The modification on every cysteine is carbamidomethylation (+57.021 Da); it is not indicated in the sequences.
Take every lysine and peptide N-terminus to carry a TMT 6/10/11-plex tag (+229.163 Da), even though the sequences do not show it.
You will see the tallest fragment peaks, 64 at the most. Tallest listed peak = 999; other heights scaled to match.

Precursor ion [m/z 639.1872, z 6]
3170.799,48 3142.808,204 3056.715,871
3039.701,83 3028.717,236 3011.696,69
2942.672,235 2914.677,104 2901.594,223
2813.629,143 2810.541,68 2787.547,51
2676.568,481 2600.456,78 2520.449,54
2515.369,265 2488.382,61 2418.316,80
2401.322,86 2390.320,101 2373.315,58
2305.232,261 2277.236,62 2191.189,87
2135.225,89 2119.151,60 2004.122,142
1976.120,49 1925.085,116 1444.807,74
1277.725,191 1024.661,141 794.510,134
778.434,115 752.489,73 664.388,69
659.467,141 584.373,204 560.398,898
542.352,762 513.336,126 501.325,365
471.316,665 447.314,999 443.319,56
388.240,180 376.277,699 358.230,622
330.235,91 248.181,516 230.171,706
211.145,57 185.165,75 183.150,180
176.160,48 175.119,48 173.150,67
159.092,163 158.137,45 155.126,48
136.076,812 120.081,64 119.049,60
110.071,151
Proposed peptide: TGLYNYYDDEKEKLQIVEM[Oxidation]PLAHK
Certainty: 90%
Lower-ranked matches: none in contention
Calculated monoisotopic mass: 3829.0783 Da | Mass error: +0.3 ppm | Share of listed intensity explained: 25% | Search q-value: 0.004 | Species: Homo sapiens | Observed mass: 3829.080 Da
Labelled peaks:
ion	m/z
imm(H)	110.071
imm(Y)	136.076
tag ion	230.171
y1	376.277
b2	388.240
b3	501.325
y2	513.336
y3	584.373
b4	664.388
b5	778.434
y5	794.510

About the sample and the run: Organism(s): Homo sapiens. Sample conditions: strain: iPSC line with NKX2-1 GFP and SFTPC tdTomato reporters; material: iPSC-derived alveolar epithelial type 2 cells; genotype: doxycycline-inducible KRAS G12D in AAVS1; extract: whole proteome; tmt mix: doxycycline vs vehicle. The enzyme used for digestion was trypsin. Instrument for these spectra: Q Exactive HF-X. Multiply charged fragments may be listed at their singly charged m/z, since the data were charge-deconvoluted.